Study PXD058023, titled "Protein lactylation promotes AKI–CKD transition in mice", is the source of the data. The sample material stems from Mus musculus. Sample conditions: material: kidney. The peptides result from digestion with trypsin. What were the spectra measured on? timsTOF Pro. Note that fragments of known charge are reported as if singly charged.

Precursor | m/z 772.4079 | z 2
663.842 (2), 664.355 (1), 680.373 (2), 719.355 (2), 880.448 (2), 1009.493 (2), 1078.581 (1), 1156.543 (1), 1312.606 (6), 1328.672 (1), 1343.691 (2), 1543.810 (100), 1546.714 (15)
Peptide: TVQHK[+86.0368]EAEFLQK, uncertain
What each peak is: precursor = 1543.810 | y10 = 1343.691 | y10-17(2+) = 663.842 | b8 = 1009.493 | b5 = 680.373 | b7 = 880.448 | b9 = 1156.543 | y5 = 664.355 | y8 = 1078.581